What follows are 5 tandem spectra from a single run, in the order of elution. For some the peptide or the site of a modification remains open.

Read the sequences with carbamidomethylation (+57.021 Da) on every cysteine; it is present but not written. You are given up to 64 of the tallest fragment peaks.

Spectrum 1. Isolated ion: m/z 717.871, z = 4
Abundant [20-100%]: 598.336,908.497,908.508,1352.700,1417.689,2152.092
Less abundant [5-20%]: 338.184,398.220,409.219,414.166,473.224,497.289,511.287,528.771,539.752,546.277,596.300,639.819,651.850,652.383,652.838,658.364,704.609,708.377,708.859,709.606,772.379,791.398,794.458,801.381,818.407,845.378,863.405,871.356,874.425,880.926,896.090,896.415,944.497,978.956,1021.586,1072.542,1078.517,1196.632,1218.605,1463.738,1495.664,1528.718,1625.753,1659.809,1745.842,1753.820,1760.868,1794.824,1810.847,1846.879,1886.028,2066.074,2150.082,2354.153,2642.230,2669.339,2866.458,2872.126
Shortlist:
1) FIHVTPVNLSTNQPTM(ox)QGN(deam)IIHAYR: 85%
2) something else: 15%
Fragment ions: {"y2": 338.184, "b3": 398.220, "y3": 409.219, "b4": 497.289, "int. PVNLS": 511.287, "y4": 546.277, "b5": 598.336, "y21³⁺": 791.398, "b7": 794.458, "y15²⁺": 880.926, "b8": 908.497, "y8": 944.497, "b9": 1021.586, "y9": 1072.542, "y19-H2O²⁺": 1078.517, "y24-NH3²⁺": 1352.700, "y12": 1417.689, "y13-NH3": 1528.718, "y14": 1659.809, "y15": 1760.868, "y21-H2O": 2354.153}

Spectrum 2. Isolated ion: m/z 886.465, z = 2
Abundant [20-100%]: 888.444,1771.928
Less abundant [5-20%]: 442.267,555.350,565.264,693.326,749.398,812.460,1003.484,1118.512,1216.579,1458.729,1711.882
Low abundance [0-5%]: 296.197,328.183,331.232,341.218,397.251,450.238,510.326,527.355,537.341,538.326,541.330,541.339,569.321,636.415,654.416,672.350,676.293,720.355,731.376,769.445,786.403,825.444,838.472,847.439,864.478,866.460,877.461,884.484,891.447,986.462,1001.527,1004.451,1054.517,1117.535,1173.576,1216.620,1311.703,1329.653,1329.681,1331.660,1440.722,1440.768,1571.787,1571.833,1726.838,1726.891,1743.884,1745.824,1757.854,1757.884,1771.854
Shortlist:
1) LSLQIVDNPVQN(deam)GM(ox)VK: 98%
Fragment ions: {"b3-H2O": 296.197, "int. QIV": 341.218, "b4": 442.267, "y4": 450.238, "a5": 527.355, "b5-H2O": 537.341, "b5-NH3": 538.326, "b5": 555.350, "y5": 565.264, "b6-H2O": 636.415, "b6": 654.416, "y6-NH3": 676.293, "y6": 693.326, "b7": 769.445, "y14²⁺": 786.403, "y8-CH4SO": 825.444, "b8-NH3": 866.460, "p-H2O²⁺": 877.461, "y9-NH3": 986.462, "y9": 1003.484, "y10-CH4SO": 1054.517, "y10": 1118.512, "y13-H2O": 1440.722, "y13": 1458.729, "y14": 1571.787, "p": 1771.928}

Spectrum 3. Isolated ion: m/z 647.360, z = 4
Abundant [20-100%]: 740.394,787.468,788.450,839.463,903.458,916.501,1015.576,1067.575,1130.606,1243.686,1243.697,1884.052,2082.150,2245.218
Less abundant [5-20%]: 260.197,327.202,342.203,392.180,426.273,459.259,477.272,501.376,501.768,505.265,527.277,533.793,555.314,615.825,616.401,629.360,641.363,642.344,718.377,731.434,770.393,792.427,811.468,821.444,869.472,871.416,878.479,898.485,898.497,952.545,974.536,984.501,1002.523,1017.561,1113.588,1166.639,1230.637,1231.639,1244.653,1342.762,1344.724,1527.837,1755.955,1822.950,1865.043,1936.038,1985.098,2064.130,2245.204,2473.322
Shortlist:
1) LDIYPTKVEGQVIN(deam)VEGNDKILK: 99%
Fragment ions: {"y2": 260.197, "int. PTK": 327.202, "b3": 342.203, "int. DIY": 392.180, "int. PTKV": 426.273, "a4": 477.272, "y4": 501.376, "b4": 505.265, "int. PTKVE": 555.314, "y5": 616.401, "y7": 787.468, "y16-H2O²⁺": 869.472, "y16²⁺": 878.479, "y8-H2O": 898.497, "y8": 916.501, "y9": 1015.576, "y10-NH3": 1113.588, "y10": 1130.606, "y11": 1243.686, "b11": 1244.653, "y12": 1342.762, "y14": 1527.837, "y16": 1755.955, "y17": 1884.052, "y18": 1985.098, "y19-H2O": 2064.130, "y19": 2082.150, "y20": 2245.204, "y22": 2473.322}

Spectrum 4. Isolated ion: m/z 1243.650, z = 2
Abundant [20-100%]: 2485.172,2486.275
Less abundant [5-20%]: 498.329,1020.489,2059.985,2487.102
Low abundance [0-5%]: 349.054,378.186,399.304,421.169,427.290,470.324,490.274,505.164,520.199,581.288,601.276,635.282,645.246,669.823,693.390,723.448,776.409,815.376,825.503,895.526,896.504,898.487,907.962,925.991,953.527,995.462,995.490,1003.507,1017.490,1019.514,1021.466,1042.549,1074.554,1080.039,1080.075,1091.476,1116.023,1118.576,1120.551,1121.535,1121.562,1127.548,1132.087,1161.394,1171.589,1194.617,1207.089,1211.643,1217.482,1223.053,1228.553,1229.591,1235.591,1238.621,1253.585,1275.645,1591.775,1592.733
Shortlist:
1) TLIVAPQTAGCVGVVPM(ox)QCLQ(deam)VK: 40%
2) TLIVAPQTAGCVGVVPM(ox)Q(deam)CLQVK: 35%
3) something else: 25%
The fragments leave the site open.
Fragment ions for the leading candidate: {"b4": 427.290, "b5": 498.329, "b7": 723.448, "y6": 776.409, "b9": 895.526, "y8": 1020.489, "y20²⁺": 1080.039, "b12-NH3": 1194.617, "b12": 1211.643, "y11": 1275.645, "y14": 1591.775, "y19": 2059.985, "p": 2486.275}

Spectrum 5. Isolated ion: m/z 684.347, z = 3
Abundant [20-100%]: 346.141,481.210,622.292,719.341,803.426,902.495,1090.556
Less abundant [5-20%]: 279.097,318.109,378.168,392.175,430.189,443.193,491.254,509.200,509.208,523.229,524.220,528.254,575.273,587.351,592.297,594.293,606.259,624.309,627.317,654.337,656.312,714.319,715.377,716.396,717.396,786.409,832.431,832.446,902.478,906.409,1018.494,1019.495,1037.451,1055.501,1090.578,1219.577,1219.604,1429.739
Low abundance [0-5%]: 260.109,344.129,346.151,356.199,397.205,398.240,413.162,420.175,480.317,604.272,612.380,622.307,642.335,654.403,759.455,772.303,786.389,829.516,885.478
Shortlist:
1) MVN(deam)YIPIEGMVSQ(deam)NVLNK: 85%
2) something else: 15%
Fragment ions: {"int. N(deam)Y": 279.097, "b3": 346.141, "int. VN(deam)Y": 378.168, "a4": 481.210, "int. VN(deam)YI": 491.254, "b4": 509.208, "y5": 587.351, "a5": 594.293, "b5": 622.292, "int. PIEGMV": 627.317, "y13²⁺": 715.377, "y6": 716.396, "b6": 719.341, "y7-NH3": 786.409, "y7": 803.426, "b7": 832.431, "y8-NH3": 885.478, "y8": 902.495, "b9": 1018.494, "b9 isotope": 1019.495, "y10": 1090.556, "y11": 1219.604, "y13": 1429.739}

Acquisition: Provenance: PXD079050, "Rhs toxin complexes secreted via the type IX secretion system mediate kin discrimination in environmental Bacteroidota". The sample was sourced from Chryseobacterium nematophagum. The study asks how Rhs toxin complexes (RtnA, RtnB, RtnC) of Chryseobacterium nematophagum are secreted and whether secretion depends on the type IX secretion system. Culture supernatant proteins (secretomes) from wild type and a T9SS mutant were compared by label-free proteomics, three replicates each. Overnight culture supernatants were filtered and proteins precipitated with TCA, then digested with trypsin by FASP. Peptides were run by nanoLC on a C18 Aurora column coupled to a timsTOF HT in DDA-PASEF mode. Sample conditions: material: culture supernatant (secreted proteins); genotype: wild type; time: overnight culture; extract: TCA precipitation. Digestion enzyme: trypsin. Data acquired on timsTOF HT.